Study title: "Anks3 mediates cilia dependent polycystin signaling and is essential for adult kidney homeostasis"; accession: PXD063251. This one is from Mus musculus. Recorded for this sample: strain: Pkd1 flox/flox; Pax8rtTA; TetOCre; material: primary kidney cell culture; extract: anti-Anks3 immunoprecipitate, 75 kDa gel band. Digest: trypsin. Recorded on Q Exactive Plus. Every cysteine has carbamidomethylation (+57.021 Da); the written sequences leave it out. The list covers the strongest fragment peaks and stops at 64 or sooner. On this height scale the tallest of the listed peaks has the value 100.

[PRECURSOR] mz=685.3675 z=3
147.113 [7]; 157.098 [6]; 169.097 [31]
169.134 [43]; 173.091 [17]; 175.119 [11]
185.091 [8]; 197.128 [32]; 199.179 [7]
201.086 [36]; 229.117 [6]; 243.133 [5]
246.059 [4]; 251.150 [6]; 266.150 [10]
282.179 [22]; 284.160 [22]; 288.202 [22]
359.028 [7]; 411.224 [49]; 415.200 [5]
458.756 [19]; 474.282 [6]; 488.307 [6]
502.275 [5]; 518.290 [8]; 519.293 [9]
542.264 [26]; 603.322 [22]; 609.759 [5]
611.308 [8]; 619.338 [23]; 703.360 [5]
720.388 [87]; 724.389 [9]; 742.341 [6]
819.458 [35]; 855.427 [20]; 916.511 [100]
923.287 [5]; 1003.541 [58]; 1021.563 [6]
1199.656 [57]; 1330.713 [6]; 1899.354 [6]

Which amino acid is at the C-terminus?
R, arginine.

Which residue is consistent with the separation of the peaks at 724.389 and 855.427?
It works out to 131.038, which fits methionine (M) (residue mass 131.040).

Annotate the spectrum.
y_1 +R (175.119); y_2 +I (288.202); y_4 +TE (518.290); y_5 +T (619.338); y_6 +T (720.388); y_7 +V (819.458); y_8 +P (916.511); y_8++ (458.756); y_9 +S (1003.541); y_9++ (502.275); y_11 +PV (1199.656); y_12 +M (1330.713); b_2 +EA (201.086); b_4 +LP (411.224); b_7 +ALE (724.389); b_8 +M (855.427); y_6-NH3 (703.360); a_2 (173.091); int SP-CO (157.098); int PA (169.097); int PV-CO (169.134); int SP (185.091); int PV (197.128); int LE (243.133); int PVS-H2O (266.150); int ALP (282.179); int PVS (284.160); int MPVS (415.200); int PALEM (542.264)

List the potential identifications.
EALPALEMPVSPVTTTEIR - 99%

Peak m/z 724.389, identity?
Ion: b_7. m/z: 724.389. Corresponds to the first 7 residues (EALPALE), charge 1+.